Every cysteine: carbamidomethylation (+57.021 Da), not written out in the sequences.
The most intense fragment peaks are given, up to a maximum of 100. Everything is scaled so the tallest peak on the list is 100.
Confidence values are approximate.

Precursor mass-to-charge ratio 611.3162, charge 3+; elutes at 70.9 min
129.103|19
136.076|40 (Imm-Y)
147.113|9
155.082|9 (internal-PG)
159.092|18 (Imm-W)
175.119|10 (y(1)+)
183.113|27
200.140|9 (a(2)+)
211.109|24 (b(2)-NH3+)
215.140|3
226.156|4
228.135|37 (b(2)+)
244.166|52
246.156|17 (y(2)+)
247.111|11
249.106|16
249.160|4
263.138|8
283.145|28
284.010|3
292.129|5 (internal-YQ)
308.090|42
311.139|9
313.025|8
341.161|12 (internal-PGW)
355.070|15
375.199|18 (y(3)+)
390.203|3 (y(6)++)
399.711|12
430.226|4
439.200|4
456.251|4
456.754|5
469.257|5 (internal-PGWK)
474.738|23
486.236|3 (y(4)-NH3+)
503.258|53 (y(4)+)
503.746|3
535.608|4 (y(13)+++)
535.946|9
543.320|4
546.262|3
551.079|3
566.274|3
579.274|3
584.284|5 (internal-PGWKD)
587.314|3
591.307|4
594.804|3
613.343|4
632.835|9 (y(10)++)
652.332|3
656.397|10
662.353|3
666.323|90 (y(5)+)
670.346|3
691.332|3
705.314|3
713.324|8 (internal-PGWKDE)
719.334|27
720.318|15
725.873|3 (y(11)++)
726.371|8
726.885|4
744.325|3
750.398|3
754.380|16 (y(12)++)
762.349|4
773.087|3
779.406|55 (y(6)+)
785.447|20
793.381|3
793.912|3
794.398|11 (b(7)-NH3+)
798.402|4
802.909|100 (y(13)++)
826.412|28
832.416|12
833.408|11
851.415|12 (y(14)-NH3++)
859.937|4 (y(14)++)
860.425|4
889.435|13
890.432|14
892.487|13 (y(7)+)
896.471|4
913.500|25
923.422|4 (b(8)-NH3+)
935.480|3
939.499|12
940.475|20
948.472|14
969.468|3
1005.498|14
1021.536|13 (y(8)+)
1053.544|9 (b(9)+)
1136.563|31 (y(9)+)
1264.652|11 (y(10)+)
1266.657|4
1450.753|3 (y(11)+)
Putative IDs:
1. LNPGWKDEILYQEAR (99%)
Share of listed intensity explained: 50%
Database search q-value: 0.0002
Protein: Peroxinectin, putative (IscW_ISCW007552, B7PUM7)

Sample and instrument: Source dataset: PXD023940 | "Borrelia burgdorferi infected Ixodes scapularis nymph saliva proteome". Recorded for this sample: organism: Ixodes scapularis; material: saliva. Proteolytic enzyme: trypsin. Instrument | Q Exactive.